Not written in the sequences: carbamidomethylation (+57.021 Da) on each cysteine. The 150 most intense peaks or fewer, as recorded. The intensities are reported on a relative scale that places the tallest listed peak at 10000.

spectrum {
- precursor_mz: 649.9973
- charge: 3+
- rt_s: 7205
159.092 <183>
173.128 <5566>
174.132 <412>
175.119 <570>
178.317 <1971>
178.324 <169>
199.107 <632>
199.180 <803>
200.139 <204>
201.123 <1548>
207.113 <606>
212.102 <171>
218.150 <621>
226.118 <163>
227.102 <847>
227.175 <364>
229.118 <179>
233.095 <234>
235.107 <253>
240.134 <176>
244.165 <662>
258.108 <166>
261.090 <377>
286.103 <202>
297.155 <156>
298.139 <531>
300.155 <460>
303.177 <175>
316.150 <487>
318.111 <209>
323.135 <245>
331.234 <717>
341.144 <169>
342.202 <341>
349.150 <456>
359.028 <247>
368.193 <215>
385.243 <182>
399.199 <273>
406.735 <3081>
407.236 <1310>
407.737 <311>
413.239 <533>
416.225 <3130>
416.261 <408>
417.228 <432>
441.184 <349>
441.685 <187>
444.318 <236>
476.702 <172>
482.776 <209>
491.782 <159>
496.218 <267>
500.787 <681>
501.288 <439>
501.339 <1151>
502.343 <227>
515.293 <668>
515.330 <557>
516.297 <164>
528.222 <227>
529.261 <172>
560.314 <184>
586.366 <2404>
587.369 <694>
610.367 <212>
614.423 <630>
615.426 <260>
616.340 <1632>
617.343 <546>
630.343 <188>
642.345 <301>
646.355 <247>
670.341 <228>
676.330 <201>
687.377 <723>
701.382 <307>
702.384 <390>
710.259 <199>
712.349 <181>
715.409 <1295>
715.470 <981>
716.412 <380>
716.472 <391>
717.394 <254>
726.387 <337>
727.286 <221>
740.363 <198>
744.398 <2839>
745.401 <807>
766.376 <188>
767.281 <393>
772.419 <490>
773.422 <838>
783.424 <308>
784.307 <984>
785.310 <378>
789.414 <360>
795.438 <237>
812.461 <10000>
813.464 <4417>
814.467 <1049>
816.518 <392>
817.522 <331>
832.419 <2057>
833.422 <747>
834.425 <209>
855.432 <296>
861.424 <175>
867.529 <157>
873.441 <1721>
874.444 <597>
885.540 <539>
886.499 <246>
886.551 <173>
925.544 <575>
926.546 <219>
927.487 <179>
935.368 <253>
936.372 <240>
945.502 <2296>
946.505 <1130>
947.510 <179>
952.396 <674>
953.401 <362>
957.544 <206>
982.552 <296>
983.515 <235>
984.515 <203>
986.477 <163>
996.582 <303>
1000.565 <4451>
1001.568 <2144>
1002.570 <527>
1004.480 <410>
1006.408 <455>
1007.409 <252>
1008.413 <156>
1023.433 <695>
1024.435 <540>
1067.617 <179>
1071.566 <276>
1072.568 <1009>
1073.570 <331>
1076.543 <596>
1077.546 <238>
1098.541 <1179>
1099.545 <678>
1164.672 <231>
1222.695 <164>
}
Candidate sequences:
  AYNFCAGPAALPEAVLQR	confident, 99%
Mass error: +1.4 ppm; Explained intensity: 37%; Order not fixed by the main ion series: A1-Y2, C5-A6
Assigned peaks:
mz,ion
175.119,y1
207.113,a2
226.118,AGP internal
235.107,b2
240.134,PAA internal
297.155,AGPA internal
298.139,PEA internal
300.155,EAV internal
303.177,y2
349.150,b3
406.735,y7^2
407.236,y7^2 13C
407.737,y7^2 13C2
413.239,EAVL internal
416.261,y3
496.218,b4
515.330,y4
586.366,y5
587.369,y5 13C
710.259,b6-NH3
715.409,y6
716.412,y6 13C
727.286,b6
767.281,b7-NH3
784.307,b7
785.310,b7 13C
795.438,y7-NH3
812.461,y7
813.464,y7 13C
814.467,y7 13C2
925.544,y8
926.546,y8 13C
935.368,b9-NH3
936.372,b9-NH3 13C
952.396,b9
953.401,b9 13C
996.582,y9
1006.408,b10-NH3
1007.409,b10-NH3 13C
1008.413,b10-NH3 13C2
1023.433,b10
1024.435,b10 13C
1067.617,y10
1164.672,y11

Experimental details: Sample conditions: organism: Homo sapiens; method: Orbitrap Fusion Lumos, trypsin digest, EThcD. Enzyme used for proteolysis: trypsin. Fragment ions were generated by HCD.